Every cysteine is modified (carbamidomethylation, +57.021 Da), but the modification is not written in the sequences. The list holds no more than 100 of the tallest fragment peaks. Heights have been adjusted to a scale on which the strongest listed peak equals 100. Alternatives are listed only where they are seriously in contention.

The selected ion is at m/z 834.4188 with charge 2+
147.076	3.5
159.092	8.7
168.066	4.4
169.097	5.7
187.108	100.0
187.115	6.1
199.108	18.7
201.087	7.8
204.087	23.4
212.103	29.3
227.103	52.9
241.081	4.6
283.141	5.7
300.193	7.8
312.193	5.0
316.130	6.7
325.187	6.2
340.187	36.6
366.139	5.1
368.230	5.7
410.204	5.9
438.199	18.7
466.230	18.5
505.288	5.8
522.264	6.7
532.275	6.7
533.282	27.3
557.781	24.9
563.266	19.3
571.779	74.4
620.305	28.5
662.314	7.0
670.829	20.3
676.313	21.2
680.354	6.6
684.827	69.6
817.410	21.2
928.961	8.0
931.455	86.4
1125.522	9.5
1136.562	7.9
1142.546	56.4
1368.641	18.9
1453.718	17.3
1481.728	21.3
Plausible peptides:
  APNLHFHNPNPEIPA (0.99)
Formula: C76H110N22O21
Calculated mass: 1666.8216 Da
Share of listed intensity explained: 80%
Bonds covered: 10 of 14
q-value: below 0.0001
Species: Mus musculus
Precursor neutral mass: 1666.823 Da
Stretches of unproven order: A1-P2, L4-H5, P9-N10, P14-A15
Peak identities: 169.097 = b2, 187.108 = y2, 199.108 = int PE-CO, 212.103 = int PN, 227.103 = int PE, 283.141 = b3, 300.193 = y3, 325.187 = int PNL, 340.187 = int PEI, 438.199 = int PNPE, 466.230 = b8(2+), 505.288 = a5, 533.282 = b5, 563.266 = b10-NH3(2+), 571.779 = b10(2+), 620.305 = b11(2+), 676.313 = b12-NH3(2+), 680.354 = b6, 684.827 = b12(2+), 817.410 = b7, 931.455 = b8, 1125.522 = b10-NH3, 1142.546 = b10, 1368.641 = b12, 1481.728 = b13

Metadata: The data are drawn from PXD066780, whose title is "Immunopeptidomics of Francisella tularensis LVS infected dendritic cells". A protease was not used on the sample before the peptides were measured. The instrument was Q Exactive.